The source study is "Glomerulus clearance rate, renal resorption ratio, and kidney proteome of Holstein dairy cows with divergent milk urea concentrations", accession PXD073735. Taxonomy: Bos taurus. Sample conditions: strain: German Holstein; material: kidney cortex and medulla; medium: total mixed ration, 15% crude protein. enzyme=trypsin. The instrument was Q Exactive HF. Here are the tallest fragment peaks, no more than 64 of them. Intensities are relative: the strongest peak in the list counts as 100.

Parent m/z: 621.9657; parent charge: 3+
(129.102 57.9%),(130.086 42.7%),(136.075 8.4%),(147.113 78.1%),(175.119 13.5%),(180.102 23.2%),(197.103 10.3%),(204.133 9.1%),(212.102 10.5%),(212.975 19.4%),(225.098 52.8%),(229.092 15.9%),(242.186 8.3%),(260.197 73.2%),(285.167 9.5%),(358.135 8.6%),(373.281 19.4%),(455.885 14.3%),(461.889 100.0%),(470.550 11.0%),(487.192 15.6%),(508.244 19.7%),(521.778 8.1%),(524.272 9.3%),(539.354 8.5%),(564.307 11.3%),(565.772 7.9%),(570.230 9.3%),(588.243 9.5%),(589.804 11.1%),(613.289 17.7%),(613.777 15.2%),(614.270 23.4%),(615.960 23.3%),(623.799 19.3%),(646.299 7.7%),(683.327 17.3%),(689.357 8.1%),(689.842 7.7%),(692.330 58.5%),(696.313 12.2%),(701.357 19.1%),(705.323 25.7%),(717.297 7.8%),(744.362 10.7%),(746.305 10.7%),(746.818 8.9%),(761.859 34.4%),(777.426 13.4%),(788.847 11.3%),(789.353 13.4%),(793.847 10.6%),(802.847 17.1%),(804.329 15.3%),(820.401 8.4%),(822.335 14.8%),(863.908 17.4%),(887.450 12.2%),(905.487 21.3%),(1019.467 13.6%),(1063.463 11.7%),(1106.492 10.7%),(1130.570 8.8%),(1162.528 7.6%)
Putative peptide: HSFDTFSHQRPC(+47.98)LLK (probable)
Monoisotopic mass: 1862.8734 Da
Mass error: +1.0 ppm
Share of listed intensity explained: 48%
Backbone bonds with an ion: 11 of 14
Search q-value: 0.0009
Protein: Aldehyde dehydrogenase family 3 member A2 (ALDH3A2, A0A3Q1LJ52)
Position in protein: 459-473
Organism: Bos taurus
Observed mass: 1862.875 Da
What each peak is:
(129.102 57.9%) (y1-H2O),(130.086 42.7%) (y1-NH3),(136.075 8.4%) (none),(147.113 78.1%) (y1),(175.119 13.5%) (none),(180.102 23.2%) (none),(197.103 10.3%) (a2),(204.133 9.1%) (none),(212.102 10.5%) (none),(212.975 19.4%) (none),(225.098 52.8%) (b2),(229.092 15.9%) (none),(242.186 8.3%) (y2-H2O),(260.197 73.2%) (y2),(285.167 9.5%) (internal-QR),(358.135 8.6%) (none),(373.281 19.4%) (y3),(455.885 14.3%) (none),(461.889 100.0%) (none),(470.550 11.0%) (none),(487.192 15.6%) (b4),(508.244 19.7%) (none),(521.778 8.1%) (y8 2+),(524.272 9.3%) (y4),(539.354 8.5%) (none),(564.307 11.3%) (none),(565.772 7.9%) (none),(570.230 9.3%) (b5-H2O),(588.243 9.5%) (b5),(589.804 11.1%) (none),(613.289 17.7%) (none),(613.777 15.2%) (b10-NH3 2+),(614.270 23.4%) (none),(615.960 23.3%) (p-H2O 3+),(623.799 19.3%) (none),(646.299 7.7%) (none),(683.327 17.3%) (none),(689.357 8.1%) (y11 2+),(689.842 7.7%) (none),(692.330 58.5%) (none),(696.313 12.2%) (none),(701.357 19.1%) (none),(705.323 25.7%) (none),(717.297 7.8%) (b6-H2O),(744.362 10.7%) (none),(746.305 10.7%) (b12 2+),(746.818 8.9%) (none),(761.859 34.4%) (none),(777.426 13.4%) (y6),(788.847 11.3%) (none),(789.353 13.4%) (none),(793.847 10.6%) (b13-H2O 2+),(802.847 17.1%) (b13 2+),(804.329 15.3%) (b7-H2O),(820.401 8.4%) (y13 2+),(822.335 14.8%) (b7),(863.908 17.4%) (y14 2+),(887.450 12.2%) (none),(905.487 21.3%) (y7),(1019.467 13.6%) (none),(1063.463 11.7%) (none),(1106.492 10.7%) (none),(1130.570 8.8%) (none),(1162.528 7.6%) (none)